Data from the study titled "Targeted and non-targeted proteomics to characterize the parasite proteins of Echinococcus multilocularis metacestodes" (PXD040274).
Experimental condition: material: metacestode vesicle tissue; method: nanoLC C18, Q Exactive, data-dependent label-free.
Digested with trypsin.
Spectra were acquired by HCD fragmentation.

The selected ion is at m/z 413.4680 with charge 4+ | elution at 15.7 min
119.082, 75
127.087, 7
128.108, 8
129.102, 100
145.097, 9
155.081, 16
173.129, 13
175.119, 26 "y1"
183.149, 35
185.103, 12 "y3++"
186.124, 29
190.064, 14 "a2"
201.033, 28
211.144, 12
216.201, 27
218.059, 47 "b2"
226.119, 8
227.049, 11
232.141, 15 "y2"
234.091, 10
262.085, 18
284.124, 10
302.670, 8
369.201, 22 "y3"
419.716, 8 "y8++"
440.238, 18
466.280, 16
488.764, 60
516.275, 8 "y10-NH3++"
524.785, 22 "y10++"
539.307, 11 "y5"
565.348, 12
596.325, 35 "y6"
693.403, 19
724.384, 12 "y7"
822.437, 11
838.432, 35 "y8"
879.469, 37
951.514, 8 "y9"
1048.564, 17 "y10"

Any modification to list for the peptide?
Yes. Modification entry: carbamidomethylation on C2.

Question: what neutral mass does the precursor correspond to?
It is 1649.843 Da, since (m/z − 1.00728) × 4 gives that value.

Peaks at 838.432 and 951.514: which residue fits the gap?
Between the peaks lies a gap of 113.082, matching leucine or isoleucine (L/I), for which the residue mass is 113.084.

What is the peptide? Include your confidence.
GC(cam)VTGKPINQGGIHGR
Est. probability: 99%
Probably co-isolated: TC(cam)PGEQVYKR (3+, m/z 413.21): 262.085 b2; 466.280 y3; 565.348 y4; 693.403 y5; 879.469 y7